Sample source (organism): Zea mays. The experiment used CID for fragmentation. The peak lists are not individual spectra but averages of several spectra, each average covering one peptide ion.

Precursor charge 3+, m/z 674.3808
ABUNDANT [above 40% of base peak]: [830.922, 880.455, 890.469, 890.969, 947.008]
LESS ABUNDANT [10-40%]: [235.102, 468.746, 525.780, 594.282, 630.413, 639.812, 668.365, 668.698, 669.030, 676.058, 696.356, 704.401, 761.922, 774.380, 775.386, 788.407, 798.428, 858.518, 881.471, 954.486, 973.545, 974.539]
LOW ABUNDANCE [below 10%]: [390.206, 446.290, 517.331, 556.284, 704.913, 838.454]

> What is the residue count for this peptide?
Its length is 19 residues.

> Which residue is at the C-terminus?
It is lysine (K).

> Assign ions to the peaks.
y4	446.290
y5	517.331
y6	630.413
b12^2	639.812
precursor-H2O^3	668.365
precursor-NH3^3	668.698
precursor-NH3^3 iso1	669.030
b13^2	696.356
y13^2	704.401
y13^2 iso1	704.913
y14^2	761.922
b15^2	788.407
b8	798.428
y8	858.518
y17-H2O^2	881.471
y17^2	890.469
y17^2 iso1	890.969
y18^2	947.008
y9	973.545
y9 iso1	974.539

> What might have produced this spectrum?
1. KLAGEDIAHLDDLIAVLSK (confident)